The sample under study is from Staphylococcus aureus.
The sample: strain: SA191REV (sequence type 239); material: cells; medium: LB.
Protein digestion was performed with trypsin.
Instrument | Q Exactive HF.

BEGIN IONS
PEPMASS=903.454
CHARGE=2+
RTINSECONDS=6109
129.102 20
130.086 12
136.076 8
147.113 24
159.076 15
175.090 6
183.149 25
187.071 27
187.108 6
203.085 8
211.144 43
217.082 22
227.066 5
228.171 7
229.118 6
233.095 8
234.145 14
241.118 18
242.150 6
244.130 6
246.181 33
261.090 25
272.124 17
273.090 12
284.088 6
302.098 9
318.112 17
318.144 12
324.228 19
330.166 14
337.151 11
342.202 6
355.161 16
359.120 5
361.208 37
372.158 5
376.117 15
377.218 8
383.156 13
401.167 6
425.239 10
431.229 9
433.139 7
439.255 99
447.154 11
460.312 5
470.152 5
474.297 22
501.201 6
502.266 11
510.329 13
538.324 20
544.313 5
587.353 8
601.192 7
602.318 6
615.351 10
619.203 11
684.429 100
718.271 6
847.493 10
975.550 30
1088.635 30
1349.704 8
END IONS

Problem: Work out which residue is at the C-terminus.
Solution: Lysine, written K.

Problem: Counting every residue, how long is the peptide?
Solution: 17 residues.

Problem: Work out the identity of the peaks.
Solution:
147.113  y1 +K
246.181  y2 +V
361.208  y3 +D
474.297  y4 +I
684.429  y6 +PL
847.493  y7 +Y
975.550  y9 +AG
1088.635  y10 +L
187.071  b2 +DA
318.112  b3 +M
447.154  b4 +E
619.203  b6 +N(deam)G
718.271  b7 +V
129.102  y1-H2O
130.086  y1-NH3
228.171  y2-H2O
601.192  b6-H2O
159.076  a2
242.150  int(LAG)
272.124  int(N(deam)GV)
284.088  int(EN(deam)G-H2O)
302.098  int(EN(deam)G)
318.144  int(GYP)
324.228  int(PLI)
342.202  int(LID)
376.117  int(MEN(deam))
401.167  int(EN(deam)GV)
431.229  int(GYPL)
433.139  int(MEN(deam)G)
439.255  int(PLID)
538.324  int(PLIDV)
136.076  Y immonium

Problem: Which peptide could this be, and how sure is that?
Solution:
* DAMEN(deam)GVLAGYPLIDVK (very strong)